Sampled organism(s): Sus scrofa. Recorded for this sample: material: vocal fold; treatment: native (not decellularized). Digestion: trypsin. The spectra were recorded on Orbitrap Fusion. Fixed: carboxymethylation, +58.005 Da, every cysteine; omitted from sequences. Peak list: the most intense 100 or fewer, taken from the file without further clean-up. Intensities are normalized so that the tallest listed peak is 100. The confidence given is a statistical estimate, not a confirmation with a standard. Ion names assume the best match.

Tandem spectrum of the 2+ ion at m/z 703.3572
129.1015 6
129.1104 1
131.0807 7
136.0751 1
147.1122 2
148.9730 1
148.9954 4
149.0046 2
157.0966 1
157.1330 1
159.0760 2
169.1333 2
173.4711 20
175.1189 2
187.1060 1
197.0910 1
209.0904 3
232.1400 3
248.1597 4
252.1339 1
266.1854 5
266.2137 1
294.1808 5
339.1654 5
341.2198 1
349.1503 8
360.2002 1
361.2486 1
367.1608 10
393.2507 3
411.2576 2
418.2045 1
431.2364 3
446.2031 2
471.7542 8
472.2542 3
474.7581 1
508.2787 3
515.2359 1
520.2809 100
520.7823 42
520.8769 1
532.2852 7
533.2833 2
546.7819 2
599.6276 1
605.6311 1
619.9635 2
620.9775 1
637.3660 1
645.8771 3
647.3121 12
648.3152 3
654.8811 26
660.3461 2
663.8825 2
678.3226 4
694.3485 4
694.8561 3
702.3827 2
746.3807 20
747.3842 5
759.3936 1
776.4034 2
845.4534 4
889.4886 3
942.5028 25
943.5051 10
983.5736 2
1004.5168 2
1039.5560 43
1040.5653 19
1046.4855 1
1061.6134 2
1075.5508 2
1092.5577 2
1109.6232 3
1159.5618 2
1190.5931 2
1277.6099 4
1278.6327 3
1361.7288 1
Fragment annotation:
175.1189: y1
776.4034: y6
889.4886: y7
1004.5168: y8
1075.5508: y9
1277.6099: y11
694.3485: p-18^2+
694.8561: p-18^2+ 13C
Likeliest peptide: KSDADLTWNSLR
Match confidence: probable, 90%
Modifications: none | Share of listed intensity explained: 4% | Bonds covered: 6 of 11 | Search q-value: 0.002 | Precursor neutral mass: 1404.700 Da